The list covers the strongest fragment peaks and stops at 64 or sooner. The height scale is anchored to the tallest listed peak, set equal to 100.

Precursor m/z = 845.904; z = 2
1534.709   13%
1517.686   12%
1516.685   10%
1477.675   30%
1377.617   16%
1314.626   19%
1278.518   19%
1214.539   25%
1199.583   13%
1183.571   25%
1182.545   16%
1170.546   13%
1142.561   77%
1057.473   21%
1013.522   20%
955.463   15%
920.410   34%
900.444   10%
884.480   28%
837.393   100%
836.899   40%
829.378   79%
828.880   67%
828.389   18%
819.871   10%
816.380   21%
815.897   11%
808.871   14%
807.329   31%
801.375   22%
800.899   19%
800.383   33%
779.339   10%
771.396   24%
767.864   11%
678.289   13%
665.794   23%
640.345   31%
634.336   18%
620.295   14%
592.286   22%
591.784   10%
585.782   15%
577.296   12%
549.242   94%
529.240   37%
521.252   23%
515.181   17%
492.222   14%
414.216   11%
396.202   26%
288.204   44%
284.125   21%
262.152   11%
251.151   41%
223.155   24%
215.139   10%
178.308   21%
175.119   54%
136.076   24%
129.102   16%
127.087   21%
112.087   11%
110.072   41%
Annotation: 175.119 -> y1 | 262.152 -> y2 | 521.252 -> y4 | 634.336 -> y5 | 771.396 -> y6 | 884.480 -> y7 | 1013.522 -> y8 | 1142.561 -> y9 | 1314.626 -> y10 | 1534.709 -> y12 | 549.242 -> b4 | 678.289 -> b5 | 807.329 -> b6 | 920.410 -> b7 | 1057.473 -> b8 | 529.240 -> b8²⁺ | 585.782 -> b9²⁺ | 665.794 -> b10²⁺ | 1516.685 -> b12 | 1517.686 -> y12-NH3 | 779.339 -> a6 | 836.899 -> precursor-H2O²⁺ | 837.393 -> precursor-NH3²⁺ | 223.155 -> int. LH-CO | 251.151 -> int. LH | 110.072 -> H immonium | 112.087 -> R-NH3 immonium | 136.076 -> Y immonium
Candidate peptides: {"RYGD[Carbamidomethyl]EELHLC[Carbamidomethyl]VSR": "60%", "[Carbamidomethyl]-RYGDEELHLC[Carbamidomethyl]VSR": "5%", "RYGDE[Carbamidomethyl]ELHLC[Carbamidomethyl]VSR": "5%", "something unlisted": "30%"}
The fragments leave the site open.
Measured neutral mass: 1689.793 Da

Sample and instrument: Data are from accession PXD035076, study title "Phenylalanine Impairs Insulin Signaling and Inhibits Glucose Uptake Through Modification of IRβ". Species of origin: Homo sapiens. Recorded for this sample: strain: HepG2; material: cells; genotype: ectopic expression of FLAG-tagged insulin receptor; extract: anti-FLAG immunoprecipitation of insulin receptor, on-bead trypsin digest. Proteolysis: trypsin. Instrument = Orbitrap Fusion Lumos; fragmentation = HCD.